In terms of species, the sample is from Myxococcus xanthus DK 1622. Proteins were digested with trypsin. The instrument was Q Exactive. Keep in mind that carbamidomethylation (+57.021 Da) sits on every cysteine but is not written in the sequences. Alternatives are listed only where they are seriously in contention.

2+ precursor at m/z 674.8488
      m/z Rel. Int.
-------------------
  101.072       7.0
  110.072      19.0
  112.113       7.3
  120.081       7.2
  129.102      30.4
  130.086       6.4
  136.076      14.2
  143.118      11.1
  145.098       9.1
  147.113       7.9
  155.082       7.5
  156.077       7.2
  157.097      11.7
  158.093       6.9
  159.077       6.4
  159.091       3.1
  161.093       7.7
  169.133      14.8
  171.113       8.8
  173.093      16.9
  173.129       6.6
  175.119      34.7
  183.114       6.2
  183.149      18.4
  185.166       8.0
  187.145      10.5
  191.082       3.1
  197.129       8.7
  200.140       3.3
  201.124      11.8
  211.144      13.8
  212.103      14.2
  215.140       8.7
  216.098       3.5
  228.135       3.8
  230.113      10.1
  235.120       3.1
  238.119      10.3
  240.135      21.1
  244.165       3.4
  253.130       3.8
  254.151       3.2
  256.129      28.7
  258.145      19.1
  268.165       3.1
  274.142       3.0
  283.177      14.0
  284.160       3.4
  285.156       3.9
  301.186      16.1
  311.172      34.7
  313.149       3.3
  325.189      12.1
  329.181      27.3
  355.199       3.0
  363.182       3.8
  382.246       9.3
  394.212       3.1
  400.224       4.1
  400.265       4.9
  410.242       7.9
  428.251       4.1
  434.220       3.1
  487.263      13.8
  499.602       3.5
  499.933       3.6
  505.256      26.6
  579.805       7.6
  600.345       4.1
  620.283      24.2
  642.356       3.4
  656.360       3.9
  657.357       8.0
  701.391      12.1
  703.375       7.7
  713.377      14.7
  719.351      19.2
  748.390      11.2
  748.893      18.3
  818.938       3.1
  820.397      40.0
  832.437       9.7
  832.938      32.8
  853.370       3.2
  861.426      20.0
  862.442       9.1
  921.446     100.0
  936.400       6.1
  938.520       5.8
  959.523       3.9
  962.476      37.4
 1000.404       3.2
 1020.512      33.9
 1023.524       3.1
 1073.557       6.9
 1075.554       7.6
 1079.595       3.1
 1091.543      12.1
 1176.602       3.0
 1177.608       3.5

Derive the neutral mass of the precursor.
Result 1347.683 Da; calc: (m/z − 1.00728) × 2.

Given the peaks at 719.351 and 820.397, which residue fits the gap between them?
The peaks are 101.046 apart, matching threonine (T) with residue mass 101.048.

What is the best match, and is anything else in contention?
VGTAVTTVDAAGMR
Estimated confidence: 99%
Alternatives: none

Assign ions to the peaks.
129.10: a2; 143.12: int(AV-28); 145.10: int(TA-28); 155.08: int(TA-18); 157.10: b2; 158.09: y1-17; 159.08: int(GT); 171.11: int(AV); 173.09: int(TA); 173.13: int(VT-28); 175.12: y1; 183.11: int(VT-18); 201.12: int(VT); 212.10: int(GTA-18); 230.11: int(GTA); 240.14: b3-18; 258.15: b3; 301.19: a4; 311.17: b4-18; 329.18: b4; 363.18: y3; 410.24: b5-18; 428.25: b5; 434.22: y4; 505.26: y5; 620.28: y6; 719.35: y7; 820.40: y8; 921.45: y9; 1020.51: y10; 1091.54: y11

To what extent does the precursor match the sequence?
The mass error is +1.0 ppm, as the calculated m/z is 674.8481.

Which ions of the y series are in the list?
y1, y3, y4, y5, y6, y7, y8, y9, y10 and y11.

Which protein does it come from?
Transcriptional regulator, ROK family (MXAN_6549, Q1CY52), residues 3 to 16.